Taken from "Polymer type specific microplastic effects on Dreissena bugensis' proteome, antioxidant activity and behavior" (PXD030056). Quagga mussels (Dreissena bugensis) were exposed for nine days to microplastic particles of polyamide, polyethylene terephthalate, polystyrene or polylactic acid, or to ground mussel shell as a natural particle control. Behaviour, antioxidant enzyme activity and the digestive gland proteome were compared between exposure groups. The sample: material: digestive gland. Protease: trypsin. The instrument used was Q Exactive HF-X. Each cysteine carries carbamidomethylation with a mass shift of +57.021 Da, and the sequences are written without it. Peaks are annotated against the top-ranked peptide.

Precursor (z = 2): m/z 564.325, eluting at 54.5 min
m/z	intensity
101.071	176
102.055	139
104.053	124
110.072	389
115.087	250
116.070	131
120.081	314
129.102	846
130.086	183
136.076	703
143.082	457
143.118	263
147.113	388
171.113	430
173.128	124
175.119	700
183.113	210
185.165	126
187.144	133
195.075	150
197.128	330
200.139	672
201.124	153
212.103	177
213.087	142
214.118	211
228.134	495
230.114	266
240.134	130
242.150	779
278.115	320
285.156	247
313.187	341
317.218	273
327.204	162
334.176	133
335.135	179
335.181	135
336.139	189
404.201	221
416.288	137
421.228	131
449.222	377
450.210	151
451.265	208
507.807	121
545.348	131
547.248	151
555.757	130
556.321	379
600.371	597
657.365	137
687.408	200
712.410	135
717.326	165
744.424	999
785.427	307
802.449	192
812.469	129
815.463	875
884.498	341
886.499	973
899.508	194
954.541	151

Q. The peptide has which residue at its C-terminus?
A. Lysine (K).

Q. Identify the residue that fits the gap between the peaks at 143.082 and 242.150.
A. Difference 99.068, in line with valine (V) (residue mass 99.068).

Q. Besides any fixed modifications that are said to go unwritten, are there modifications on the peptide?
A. Negative.

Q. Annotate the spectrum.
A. 744.424 [y8], 886.499 [y10], 815.463 [y9], 129.102 [y1-H2O], 242.150 [b3], 600.371 [y6], 143.082 [b2], 147.113 [y1], 313.187 [b4], 317.218 [y3], 115.087 [a2], 687.408 [y7], 130.086 [y1-NH3], 416.288 [y4]

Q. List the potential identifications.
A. AAVAAGSPSVGIK [99%]

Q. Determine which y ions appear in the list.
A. y1, y3, y4, y6, y7, y8, y9 and y10.

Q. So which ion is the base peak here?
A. The m/z 744.424 peak is y8, meaning the last 8 residues (GSPSVGIK), charge 1+.

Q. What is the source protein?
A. Proteasome subunit alpha type (DPMN_075789, A0A9D3YL62, Dreissena polymorpha), residues 26 to 38.